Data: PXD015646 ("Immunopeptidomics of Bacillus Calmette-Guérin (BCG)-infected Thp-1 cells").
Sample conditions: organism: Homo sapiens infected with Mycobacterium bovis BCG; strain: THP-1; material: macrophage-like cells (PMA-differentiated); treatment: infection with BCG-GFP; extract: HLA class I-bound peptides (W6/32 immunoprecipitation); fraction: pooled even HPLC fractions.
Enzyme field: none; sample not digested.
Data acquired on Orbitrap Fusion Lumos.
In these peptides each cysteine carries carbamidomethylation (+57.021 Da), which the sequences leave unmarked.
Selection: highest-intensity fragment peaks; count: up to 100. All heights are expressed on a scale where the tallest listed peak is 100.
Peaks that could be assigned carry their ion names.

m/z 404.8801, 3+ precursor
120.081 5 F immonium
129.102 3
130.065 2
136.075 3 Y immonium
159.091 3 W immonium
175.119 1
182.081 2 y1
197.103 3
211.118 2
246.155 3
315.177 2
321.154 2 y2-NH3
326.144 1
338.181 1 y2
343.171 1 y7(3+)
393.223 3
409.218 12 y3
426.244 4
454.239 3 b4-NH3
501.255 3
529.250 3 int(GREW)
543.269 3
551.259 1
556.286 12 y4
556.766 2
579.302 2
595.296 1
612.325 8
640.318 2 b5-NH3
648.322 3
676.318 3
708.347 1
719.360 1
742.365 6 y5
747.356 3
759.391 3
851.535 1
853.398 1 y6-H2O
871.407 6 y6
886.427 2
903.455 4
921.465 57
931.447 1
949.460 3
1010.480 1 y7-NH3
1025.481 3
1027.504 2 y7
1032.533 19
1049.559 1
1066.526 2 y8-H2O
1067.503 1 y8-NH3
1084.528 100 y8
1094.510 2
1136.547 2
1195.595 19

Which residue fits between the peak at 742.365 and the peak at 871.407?
The difference is 129.042, which corresponds to glutamate (E), residue mass 129.043.

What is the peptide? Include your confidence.
KGREWFARY
Estimated probability: 0.99